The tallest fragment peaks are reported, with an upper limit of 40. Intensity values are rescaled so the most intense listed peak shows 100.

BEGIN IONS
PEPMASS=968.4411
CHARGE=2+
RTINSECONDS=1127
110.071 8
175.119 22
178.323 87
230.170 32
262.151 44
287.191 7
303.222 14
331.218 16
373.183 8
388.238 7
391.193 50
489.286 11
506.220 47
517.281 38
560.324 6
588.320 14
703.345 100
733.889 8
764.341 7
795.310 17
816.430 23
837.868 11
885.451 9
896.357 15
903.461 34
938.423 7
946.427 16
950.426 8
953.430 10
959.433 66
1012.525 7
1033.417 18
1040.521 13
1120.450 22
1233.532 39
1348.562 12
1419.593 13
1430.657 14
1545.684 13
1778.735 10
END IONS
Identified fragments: 175.119 y1, 262.151 y2, 391.193 y3, 506.220 y4, 795.310 y7, 896.357 y8, 1033.417 y9, 1120.450 y10, 1233.532 y11, 1348.562 y12, 1419.593 y13, 331.218 b1, 388.238 b2, 517.281 b3, 588.320 b4, 703.345 b5, 816.430 b6, 903.461 b7, 1040.521 b8, 1430.657 b12, 1545.684 b13, 837.868 b14++, 373.183 y3-H2O, 885.451 b7-H2O, 764.341 b13-H2O++, 303.222 a1, 489.286 a3, 560.324 a4, 1012.525 a8, 959.433 prec-H2O++, 110.071 immonium H, 230.170 intact tag
Possible peptides:
* [TMT6plex]-TGEADLSHTSSDDESR 99%
Molecular formula: C73[13C]4H123N22[15N]O35 | Calculated monoisotopic mass: 1934.8656 Da | Intensity explained: 83% | Backbone bonds with an ion: 13 of 15 | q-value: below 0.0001 | Taxon: Mus musculus | Neutral mass: 1934.868 Da | Order not fixed by the main ion series: S10-D12

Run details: Source species: Mus musculus. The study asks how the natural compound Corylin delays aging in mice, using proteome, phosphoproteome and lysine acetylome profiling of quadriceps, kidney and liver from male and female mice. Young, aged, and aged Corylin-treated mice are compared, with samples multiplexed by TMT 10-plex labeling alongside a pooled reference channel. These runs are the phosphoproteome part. Digestion protease: trypsin. The mass spectrometer was Orbitrap Fusion Lumos.